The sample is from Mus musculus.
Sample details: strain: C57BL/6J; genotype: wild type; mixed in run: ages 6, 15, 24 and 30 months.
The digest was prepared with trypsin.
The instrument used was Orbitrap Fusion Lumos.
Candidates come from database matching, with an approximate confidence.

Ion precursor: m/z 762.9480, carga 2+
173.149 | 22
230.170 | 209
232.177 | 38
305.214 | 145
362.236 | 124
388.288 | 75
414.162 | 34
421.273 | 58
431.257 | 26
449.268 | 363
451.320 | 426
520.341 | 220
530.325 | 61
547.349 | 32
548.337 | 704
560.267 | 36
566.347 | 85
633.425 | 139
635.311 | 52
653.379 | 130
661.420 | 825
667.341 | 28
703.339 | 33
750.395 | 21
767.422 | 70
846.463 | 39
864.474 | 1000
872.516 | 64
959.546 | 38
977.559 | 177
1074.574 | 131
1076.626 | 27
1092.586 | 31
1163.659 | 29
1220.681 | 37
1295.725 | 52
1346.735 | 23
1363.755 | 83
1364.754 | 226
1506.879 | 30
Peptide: (tmtpro)-GSVLPNSDK(tmtpro)
Conf.: very high
Intensity explained: 83%
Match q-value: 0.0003
Protein: Sterol carrier protein 2 (Scp2, P32020)
Residues the ladder does not order: none
Assigned peaks: 305.21 -> intact tag, 362.24 -> b1, 414.16 -> PNSD internal, 421.27 -> a2, 431.26 -> b2-18, 449.27 -> b2, 451.32 -> y1, 520.34 -> a3, 530.33 -> b3-18, 548.34 -> b3, 566.35 -> y2, 633.43 -> a4, 653.38 -> y3, 661.42 -> b4, 750.40 -> y4-17, 767.42 -> y4, 846.46 -> y5-18, 864.47 -> y5, 872.52 -> b6, 959.55 -> b7, 977.56 -> y6, 1074.57 -> b8, 1076.63 -> y7, 1163.66 -> y8